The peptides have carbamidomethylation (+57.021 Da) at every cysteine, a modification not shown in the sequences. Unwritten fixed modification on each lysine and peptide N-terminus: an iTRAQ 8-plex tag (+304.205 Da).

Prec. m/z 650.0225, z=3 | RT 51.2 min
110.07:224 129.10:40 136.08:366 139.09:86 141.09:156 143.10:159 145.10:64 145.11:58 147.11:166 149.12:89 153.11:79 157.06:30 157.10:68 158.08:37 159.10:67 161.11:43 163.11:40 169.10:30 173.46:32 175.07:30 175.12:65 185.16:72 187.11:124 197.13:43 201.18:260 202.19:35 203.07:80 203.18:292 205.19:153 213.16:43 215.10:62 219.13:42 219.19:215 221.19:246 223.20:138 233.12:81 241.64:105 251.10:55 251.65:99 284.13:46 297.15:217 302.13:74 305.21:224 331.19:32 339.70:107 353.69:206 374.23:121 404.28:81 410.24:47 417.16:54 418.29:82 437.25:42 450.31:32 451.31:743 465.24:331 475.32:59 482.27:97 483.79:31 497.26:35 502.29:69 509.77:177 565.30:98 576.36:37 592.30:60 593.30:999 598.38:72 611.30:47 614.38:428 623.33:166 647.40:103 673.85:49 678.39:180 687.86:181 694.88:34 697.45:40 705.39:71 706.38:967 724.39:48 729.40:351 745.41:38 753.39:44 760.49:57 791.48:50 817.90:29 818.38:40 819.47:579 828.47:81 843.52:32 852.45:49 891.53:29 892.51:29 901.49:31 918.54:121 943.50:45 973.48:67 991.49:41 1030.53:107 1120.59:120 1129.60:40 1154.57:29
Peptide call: CQILVSDVDYK (99%)
PTMs: only the fixed ones | Theoretical neutral mass: 1947.0597 Da | Matched intensity: 49% | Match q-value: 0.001 | Observed mass: 1947.046 Da
Marked peaks: 136.08 [imm(Y)], 169.10 [internal VS-H2O], 175.07 [internal SD-CO], 185.16 [internal LV-CO], 187.11 [internal VS], 203.07 [internal SD], 213.16 [internal LV], 215.10 [internal DV], 302.13 [internal VSD], 417.16 [internal SDVD], 437.25 [a1], 451.31 [y1], 465.24 [b1], 565.30 [y7^2+], 593.30 [b2], 614.38 [y2], 678.39 [y9^2+], 706.38 [b3], 729.40 [y3], 791.48 [a4], 819.47 [b4], 828.47 [y4], 918.54 [b5], 943.50 [y5], 1030.53 [y6], 1120.59 [b7], 1129.60 [y7]

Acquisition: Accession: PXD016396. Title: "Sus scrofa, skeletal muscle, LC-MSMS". The sample under study is from Sus scrofa domesticus. Recorded for this sample: run type: fraction series; strain: Duroc x Landrace x Large White crossbred; material: longissimus dorsi skeletal muscle; multiplexed diets: control (1.31% lysine), lysine deficiency (0.83% lysine), lysine rescue, pooled reference; fraction: 12. Proteins were subjected to digestion with trypsin. Instrument: Orbitrap Fusion, HCD.